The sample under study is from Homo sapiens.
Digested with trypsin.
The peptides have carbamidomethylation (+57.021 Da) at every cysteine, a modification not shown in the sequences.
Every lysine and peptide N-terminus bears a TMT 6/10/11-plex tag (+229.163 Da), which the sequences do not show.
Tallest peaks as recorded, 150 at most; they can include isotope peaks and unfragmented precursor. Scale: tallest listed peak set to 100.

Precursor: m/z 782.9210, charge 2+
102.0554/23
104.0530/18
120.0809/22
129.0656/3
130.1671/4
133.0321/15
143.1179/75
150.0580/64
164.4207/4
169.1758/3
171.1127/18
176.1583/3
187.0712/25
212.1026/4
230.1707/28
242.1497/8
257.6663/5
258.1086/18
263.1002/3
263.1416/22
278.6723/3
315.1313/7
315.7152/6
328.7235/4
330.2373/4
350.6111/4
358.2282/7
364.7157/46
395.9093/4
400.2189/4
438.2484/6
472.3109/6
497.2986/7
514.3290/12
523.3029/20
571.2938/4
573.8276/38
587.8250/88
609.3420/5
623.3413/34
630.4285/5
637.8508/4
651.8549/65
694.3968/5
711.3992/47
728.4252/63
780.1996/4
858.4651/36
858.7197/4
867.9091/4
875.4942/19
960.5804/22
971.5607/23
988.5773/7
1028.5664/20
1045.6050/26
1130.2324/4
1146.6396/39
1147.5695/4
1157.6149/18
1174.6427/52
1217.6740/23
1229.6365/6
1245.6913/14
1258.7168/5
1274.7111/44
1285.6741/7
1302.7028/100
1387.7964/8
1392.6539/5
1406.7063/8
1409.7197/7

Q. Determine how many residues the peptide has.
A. 12 residues.

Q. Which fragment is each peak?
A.
102.0554 → imm E
104.0530 → imm M
120.0809 → imm F
129.0656 → int(AG)
143.1179 → int(LG-28)
150.0580 → y1
171.1127 → int(LG)
187.0712 → int(GE)
230.1707 → cleaved tag
242.1497 → int(AGI)
258.1086 → int(GEA)
263.1002 → int(DF)
263.1416 → y2
315.1313 → int(GEAG)
330.2373 → a1
358.2282 → b1
497.2986 → b2-17
514.3290 → b2
523.3029 → b7^2+
587.8250 → b8^2+
623.3413 → b9^2+
651.8549 → b10^2+
711.3992 → b4-17
728.4252 → b4
858.4651 → b5-17
875.4942 → b5
960.5804 → a6
971.5607 → b6-17
988.5773 → b6
1028.5664 → b7-17
1045.6050 → b7
1146.6396 → a8
1157.6149 → b8-17
1174.6427 → b8
1245.6913 → b9
1274.7111 → a10
1285.6741 → b10-17
1302.7028 → b10

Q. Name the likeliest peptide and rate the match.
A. QRVDFLGEAGIM, 99%

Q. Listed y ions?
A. y1 and y2.